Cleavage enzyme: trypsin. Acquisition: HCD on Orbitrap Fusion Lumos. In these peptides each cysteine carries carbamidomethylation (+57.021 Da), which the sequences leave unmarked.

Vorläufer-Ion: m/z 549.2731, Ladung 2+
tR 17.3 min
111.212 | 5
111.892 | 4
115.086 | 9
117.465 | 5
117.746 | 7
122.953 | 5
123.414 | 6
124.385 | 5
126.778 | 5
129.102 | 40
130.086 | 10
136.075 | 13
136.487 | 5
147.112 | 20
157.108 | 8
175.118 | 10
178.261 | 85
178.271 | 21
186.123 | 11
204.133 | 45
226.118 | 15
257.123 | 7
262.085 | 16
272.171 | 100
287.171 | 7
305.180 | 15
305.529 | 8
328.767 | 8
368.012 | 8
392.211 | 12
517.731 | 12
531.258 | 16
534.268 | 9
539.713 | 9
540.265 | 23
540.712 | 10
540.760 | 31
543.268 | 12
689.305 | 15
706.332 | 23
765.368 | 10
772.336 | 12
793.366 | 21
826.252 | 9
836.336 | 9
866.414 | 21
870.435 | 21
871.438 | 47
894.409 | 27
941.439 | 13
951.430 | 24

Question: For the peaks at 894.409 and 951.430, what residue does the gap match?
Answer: The residue matching the gap of 57.021 is glycine (G), residue mass 57.021.

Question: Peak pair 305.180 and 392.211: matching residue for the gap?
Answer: The difference is 87.031, which corresponds to serine (S), residue mass 87.032.

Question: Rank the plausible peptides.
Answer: RPASMYSTGK (prob. 99%)

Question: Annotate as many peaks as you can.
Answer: 129.102 y1-18 | 130.086 y1-17 | 136.075 immonium Y | 147.112 y1 | 186.123 y2-18 | 204.133 y2 | 287.171 y3-18 | 305.180 y3 | 392.211 y4 | 540.265 prec-18^2 | 540.760 prec-17^2 | 543.268 b5 | 689.305 b6-17 | 706.332 b6 | 765.368 a7 | 793.366 b7 | 866.414 a8 | 894.409 b8 | 941.439 y9 | 951.430 b9

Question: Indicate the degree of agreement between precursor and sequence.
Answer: The mass error is -1.7 ppm, as the calculated m/z is 549.2740.

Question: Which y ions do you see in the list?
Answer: y1, y2, y3, y4 and y9.